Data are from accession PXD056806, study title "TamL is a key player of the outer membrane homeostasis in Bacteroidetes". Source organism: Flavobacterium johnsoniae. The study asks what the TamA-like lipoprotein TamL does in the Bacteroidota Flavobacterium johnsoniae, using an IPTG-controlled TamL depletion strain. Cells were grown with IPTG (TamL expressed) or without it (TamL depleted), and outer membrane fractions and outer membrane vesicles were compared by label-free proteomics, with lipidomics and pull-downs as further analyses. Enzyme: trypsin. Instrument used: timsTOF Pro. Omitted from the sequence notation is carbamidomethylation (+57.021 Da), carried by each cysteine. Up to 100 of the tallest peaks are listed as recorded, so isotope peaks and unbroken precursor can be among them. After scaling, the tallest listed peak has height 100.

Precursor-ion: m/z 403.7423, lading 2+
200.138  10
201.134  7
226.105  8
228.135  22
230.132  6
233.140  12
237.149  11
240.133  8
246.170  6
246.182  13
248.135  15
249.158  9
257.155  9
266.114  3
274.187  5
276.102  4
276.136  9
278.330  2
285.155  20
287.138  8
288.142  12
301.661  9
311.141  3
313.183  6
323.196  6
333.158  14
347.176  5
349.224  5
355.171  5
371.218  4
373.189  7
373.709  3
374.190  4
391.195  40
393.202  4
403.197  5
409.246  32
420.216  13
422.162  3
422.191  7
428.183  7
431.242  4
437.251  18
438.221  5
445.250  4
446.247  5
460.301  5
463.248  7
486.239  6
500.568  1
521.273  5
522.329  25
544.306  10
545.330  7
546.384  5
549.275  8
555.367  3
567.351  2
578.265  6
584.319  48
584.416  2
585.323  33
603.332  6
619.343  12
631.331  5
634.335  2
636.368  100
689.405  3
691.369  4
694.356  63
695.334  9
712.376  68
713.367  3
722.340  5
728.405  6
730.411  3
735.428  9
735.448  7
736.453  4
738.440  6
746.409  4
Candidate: AVNIYVK 99%
Error: +0.3 ppm | Intensity explained: 28% | Measured neutral mass: 805.470 Da
Fragment annotation: 636.37 = y5, 391.20 = int(NIY), 409.25 = y3, 522.33 = y4, 285.16 = b3, 246.18 = y2, 619.34 = y5-NH3, 735.45 = y6, 736.45 = y6 13C